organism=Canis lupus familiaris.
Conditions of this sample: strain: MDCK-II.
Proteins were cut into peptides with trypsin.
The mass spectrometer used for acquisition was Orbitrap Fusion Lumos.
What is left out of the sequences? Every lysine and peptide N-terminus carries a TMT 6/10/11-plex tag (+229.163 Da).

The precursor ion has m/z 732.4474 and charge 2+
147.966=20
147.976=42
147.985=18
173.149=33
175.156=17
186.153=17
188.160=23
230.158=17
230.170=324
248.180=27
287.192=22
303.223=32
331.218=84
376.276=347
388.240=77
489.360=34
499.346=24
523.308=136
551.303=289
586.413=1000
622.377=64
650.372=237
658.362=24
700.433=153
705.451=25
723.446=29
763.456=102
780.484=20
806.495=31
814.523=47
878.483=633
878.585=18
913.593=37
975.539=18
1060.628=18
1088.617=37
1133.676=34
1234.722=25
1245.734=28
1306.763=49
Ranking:
1. TGYVIDPIK [confident, 99%]
Modified residues: only the fixed ones
Calculated monoisotopic mass: 1462.8801 Da
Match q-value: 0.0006
Protein's organism: Canis lupus
Cleavage: one end was not made by the enzyme
Order not fixed by the main ion series: none
Peak identities: y(1) = 376.276, y(2) = 489.360, y(3) = 586.413, y(5) = 814.523, y(6) = 913.593, y(8) = 1133.676, b(1) = 331.218, b(2) = 388.240, b(3) = 551.303, b(4) = 650.372, b(5) = 763.456, b(6) = 878.483, b(7) = 975.539, b(8) = 1088.617, a(1) = 303.223, a(3) = 523.308, a(4) = 622.377, a(8) = 1060.628, prec-H2O 2+ = 723.446, cleaved tag = 230.170